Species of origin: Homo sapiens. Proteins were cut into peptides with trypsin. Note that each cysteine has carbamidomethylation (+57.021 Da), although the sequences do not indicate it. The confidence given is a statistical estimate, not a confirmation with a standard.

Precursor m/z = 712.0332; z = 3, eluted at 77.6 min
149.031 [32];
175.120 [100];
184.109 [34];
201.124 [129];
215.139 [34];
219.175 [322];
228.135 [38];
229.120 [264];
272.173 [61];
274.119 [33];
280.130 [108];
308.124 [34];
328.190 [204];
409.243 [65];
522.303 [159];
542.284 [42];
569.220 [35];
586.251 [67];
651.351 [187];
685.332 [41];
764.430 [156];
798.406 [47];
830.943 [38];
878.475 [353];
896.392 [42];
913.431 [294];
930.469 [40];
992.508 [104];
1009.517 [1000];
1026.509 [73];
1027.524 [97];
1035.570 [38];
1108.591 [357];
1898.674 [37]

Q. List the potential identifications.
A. VEVLDENNLVMNLEFSIR (prob. 0.99)

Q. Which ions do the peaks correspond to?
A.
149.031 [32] ?;
175.120 [100] y1;
184.109 [34] ?;
201.124 [129] a2;
215.139 [34] ?;
219.175 [322] ?;
228.135 [38] int NL;
229.120 [264] b2;
272.173 [61] ?;
274.119 [33] ?;
280.130 [108] ?;
308.124 [34] ?;
328.190 [204] b3;
409.243 [65] ?;
522.303 [159] y4;
542.284 [42] ?;
569.220 [35] ?;
586.251 [67] ?;
651.351 [187] y5;
685.332 [41] b6;
764.430 [156] y6;
798.406 [47] ?;
830.943 [38] ?;
878.475 [353] y7;
896.392 [42] b8-NH3;
913.431 [294] b8;
930.469 [40] ?;
992.508 [104] ?;
1009.517 [1000] y8;
1026.509 [73] b9;
1027.524 [97] ?;
1035.570 [38] ?;
1108.591 [357] y9;
1898.674 [37] ?

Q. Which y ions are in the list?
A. y1, y4, y5, y6, y7, y8 and y9.